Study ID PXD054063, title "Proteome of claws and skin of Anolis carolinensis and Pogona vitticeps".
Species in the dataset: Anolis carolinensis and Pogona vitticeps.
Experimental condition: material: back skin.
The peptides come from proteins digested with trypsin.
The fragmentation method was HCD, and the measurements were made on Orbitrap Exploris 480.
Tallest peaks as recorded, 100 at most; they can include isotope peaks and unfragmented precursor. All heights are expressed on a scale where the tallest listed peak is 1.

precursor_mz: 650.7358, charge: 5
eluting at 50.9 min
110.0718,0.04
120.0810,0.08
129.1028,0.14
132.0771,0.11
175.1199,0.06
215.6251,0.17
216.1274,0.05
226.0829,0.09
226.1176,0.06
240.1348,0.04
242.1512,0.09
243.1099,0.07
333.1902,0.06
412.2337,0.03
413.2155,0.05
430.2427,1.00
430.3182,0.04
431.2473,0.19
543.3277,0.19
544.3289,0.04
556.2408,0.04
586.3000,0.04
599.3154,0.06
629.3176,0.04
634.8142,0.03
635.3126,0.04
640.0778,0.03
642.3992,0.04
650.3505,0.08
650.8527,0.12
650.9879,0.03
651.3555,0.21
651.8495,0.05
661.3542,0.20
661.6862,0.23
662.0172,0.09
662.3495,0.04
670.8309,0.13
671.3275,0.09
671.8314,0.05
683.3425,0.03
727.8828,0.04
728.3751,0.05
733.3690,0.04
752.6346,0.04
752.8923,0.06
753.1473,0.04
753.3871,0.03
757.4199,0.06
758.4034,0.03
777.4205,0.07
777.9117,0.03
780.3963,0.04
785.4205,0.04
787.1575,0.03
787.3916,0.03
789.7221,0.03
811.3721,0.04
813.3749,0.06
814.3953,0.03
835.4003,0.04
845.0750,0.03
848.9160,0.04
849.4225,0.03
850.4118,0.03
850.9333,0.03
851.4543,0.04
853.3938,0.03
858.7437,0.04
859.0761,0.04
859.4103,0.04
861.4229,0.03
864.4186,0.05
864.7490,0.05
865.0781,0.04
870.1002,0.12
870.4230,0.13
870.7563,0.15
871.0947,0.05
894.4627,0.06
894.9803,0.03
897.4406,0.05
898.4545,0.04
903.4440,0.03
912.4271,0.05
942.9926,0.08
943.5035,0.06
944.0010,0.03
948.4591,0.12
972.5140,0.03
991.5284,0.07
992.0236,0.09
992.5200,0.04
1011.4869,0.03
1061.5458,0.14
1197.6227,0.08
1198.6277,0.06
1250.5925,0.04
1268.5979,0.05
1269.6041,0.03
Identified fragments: 110.0718 (imm H), 120.0810 (imm F), 175.1199 (y1), 215.6251 (y4^2+), 216.1274 (y4^2+ 13C), 226.0829 (b2-NH3), 226.1176 (internal PQ), 243.1099 (b2), 333.1902 (y3), 412.2337 (y4-H2O), 413.2155 (y4-NH3), 430.2427 (y4), 431.2473 (y4 13C), 543.3277 (y5), 544.3289 (y5 13C), 556.2408 (internal PQSQD), 599.3154 (y11^2+), 634.8142 (b11^2+), 635.3126 (b11^2+ 13C), 642.3992 (y6), 661.3542 (y18^3+), 661.6862 (y18^3+ 13C), 662.0172 (y18^3+ 13C2), 662.3495 (y18^3+ 13C3), 683.3425 (b12^2+), 727.8828 (y13^2+), 757.4199 (y7), 777.4205 (y14^2+), 848.9160 (b15^2+), 849.4225 (b15^2+ 13C), 851.4543 (y23^3+), 870.1002 (b23^3+), 894.4627 (y16^2+), 942.9926 (y17^2+), 972.5140 (y9), 991.5284 (y18^2+), 992.0236 (y18^2+ 13C), 992.5200 (y18^2+ 13C2), 1011.4869 (b9), 1197.6227 (y11), 1198.6277 (y11 13C), 1250.5925 (b11-H2O), 1268.5979 (b11), 1269.6041 (b11 13C)
Possible peptides: {"NQC[+57.0215]SAHLTVKEPPSFVEKPQSQDVIPSAR": "99%"}
Theoretical neutral mass: 3248.6248 Da | Error: +5.5 ppm | Matched intensity: 56% | Species: Pogona vitticeps | Measured neutral mass: 3248.643 Da